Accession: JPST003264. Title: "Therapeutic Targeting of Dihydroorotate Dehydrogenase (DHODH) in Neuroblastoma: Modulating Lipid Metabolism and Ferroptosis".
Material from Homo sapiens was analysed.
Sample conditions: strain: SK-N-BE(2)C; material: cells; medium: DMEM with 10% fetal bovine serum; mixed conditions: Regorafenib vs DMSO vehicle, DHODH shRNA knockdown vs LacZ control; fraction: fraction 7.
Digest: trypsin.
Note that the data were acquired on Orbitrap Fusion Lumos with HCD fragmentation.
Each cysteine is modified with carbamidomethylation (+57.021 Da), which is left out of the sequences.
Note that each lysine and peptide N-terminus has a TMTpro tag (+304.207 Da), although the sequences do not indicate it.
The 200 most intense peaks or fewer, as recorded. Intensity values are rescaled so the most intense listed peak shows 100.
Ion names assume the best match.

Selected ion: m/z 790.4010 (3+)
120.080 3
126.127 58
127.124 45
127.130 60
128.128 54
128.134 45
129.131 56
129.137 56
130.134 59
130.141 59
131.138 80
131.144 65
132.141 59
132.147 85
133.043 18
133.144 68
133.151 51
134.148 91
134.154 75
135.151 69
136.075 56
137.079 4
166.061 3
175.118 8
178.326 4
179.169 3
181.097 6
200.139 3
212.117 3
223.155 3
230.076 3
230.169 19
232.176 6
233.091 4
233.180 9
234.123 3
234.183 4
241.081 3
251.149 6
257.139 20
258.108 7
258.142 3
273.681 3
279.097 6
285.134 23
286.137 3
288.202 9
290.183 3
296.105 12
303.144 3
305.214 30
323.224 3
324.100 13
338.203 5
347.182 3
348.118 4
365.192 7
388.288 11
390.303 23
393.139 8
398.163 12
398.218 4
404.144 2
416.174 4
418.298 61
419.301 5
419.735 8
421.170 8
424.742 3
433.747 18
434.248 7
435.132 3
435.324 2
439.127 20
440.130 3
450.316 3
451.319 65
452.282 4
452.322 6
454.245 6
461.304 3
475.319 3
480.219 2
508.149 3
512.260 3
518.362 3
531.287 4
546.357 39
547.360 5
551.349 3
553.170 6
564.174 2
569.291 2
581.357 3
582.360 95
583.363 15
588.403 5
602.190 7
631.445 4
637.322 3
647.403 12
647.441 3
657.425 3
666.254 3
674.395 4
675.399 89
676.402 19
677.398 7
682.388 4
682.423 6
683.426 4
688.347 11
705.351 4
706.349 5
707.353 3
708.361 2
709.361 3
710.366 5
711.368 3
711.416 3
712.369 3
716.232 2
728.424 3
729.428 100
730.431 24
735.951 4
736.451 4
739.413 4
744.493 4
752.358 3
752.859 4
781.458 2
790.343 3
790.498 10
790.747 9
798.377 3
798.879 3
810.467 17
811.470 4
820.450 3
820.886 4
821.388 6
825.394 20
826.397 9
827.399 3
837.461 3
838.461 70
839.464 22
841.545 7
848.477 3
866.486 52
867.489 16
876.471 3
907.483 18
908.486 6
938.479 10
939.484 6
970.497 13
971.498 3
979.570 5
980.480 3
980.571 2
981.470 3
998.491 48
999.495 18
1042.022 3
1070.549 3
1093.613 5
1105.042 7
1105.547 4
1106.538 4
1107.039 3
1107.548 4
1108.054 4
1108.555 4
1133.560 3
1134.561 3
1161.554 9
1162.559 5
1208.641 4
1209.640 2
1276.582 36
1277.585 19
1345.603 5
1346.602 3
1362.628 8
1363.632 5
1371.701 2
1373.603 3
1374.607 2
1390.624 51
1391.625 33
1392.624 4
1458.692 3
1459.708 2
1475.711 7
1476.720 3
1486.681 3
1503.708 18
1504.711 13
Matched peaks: 451.32 y1 +K; 582.36 y2 +M; 729.43 y3 +F; 866.49 y4 +H; 433.75 y4²⁺; 979.57 y5 +I; 1093.61 y6 +N; 1208.64 y7 +D; 1371.70 y8 +Y; 418.30 b1 +I; 546.36 b2 +Q; 675.40 b3 +E; 838.46 b4 +Y; 998.49 b5 +C; 1161.55 b6 +Y; 1276.58 b7 +D; 1390.62 b8 +N; 1503.71 b9 +I; 820.89 b10²⁺ +H; 711.42 y3-H2O; 848.48 y4-H2O; 820.45 b4-H2O; 980.48 b5-H2O; 981.47 b5-NH3; 1373.60 b8-NH3; 1486.68 b9-NH3; 390.30 a1; 518.36 a2; 647.40 a3; 810.47 a4; 970.50 a5; 1133.56 a6; 1362.63 a8; 1475.71 a9; 223.16 int(IH-CO); 230.08 int(DN); 251.15 int(IH); 257.14 int(HF-CO); 258.11 int(QE); 279.10 int(YD); 285.13 int(HF); 296.11 int(YC-CO); 324.10 int(YC); 365.19 int(NIH); 393.14 int(YDN); 398.22 int(IHF); 416.17 int(HFM); 421.17 int(QEY); 439.13 int(CYD); 480.22 int(DNIH); 512.26 int(NIHF); 553.17 int(CYDN); 602.19 int(YCYD); 120.08 imm. F; 133.04 imm. C(cam); 136.08 imm. Y; 305.21 cleaved tag; 126.13 reporter; 127.12 reporter; 127.13 reporter; 128.13 reporter; 128.13 reporter; 129.13 reporter; 129.14 reporter; 130.13 reporter; 130.14 reporter; 131.14 reporter; 131.14 reporter; 132.14 reporter; 132.15 reporter; 133.14 reporter; 133.15 reporter; 134.15 reporter; 134.15 reporter; 135.15 reporter; 137.08 imm. Y isotope; 258.14 int(HF-CO) isotope; 286.14 int(HF) isotope; 419.30 b1 isotope; 434.25 y4²⁺ isotope; 440.13 int(CYD) isotope; 452.32 y1 isotope; 547.36 b2 isotope; 583.36 y2 isotope; 676.40 b3 isotope; 730.43 y3 isotope; 811.47 a4 isotope; 821.39 b10²⁺ isotope; 839.46 b4 isotope; 867.49 y4 isotope; 971.50 a5 isotope; 980.57 y5 isotope; 999.50 b5 isotope; 1134.56 a6 isotope; 1162.56 b6 isotope; 1209.64 y7 isotope; 1277.59 b7 isotope; 1363.63 a8 isotope; 1374.61 b8-NH3 isotope; 1391.63 b8 isotope; 1392.62 b8 2nd isotope; 1476.72 a9 isotope; 1504.71 b9 isotope
Suggested sequence: IQEYCYDNIHFMK
Assignment confidence: 0.99
Competing matches: none in contention
PTMs: only the fixed ones; Monoisotopic mass: 2368.1841 Da; Precursor mass error: -1.2 ppm; Organism: Homo sapiens